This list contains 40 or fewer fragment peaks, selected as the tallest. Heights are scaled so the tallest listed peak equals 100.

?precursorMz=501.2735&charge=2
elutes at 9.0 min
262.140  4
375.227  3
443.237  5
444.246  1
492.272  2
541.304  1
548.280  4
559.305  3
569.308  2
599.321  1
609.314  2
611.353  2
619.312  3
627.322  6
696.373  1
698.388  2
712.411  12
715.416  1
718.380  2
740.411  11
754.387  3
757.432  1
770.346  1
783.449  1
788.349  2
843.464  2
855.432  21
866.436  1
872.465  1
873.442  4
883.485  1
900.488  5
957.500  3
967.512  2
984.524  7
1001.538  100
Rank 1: TGQRPSIDK, probability 99%
Modified residues: none
Precursor mass error: +2.3 ppm
Intensity explained: 81%
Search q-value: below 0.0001
Precursor neutral mass: 1000.532 Da
Peak annotations:
| m/z | ion |
|---|---|
| 262.140 | y(2) |
| 375.227 | y(3) |
| 559.305 | y(5) |
| 715.416 | y(6) |
| 843.464 | y(7) |
| 900.488 | y(8) |
| 443.237 | b(4) |
| 627.322 | b(6) |
| 740.411 | b(7) |
| 855.432 | b(8) |
| 444.246 | y(4)-H2O |
| 541.304 | y(5)-H2O |
| 698.388 | y(6)-NH3 |
| 609.314 | b(6)-H2O |
| 712.411 | a(7) |
| 492.272 | precursor-H2O(2+) |
| 1001.538 | precursor |

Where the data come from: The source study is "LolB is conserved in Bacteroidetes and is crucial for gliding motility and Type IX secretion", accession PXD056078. The origin of the sample is Flavobacterium johnsoniae. Enzymatic digestion was performed using trypsin. Mass spectrometer used: timsTOF Pro.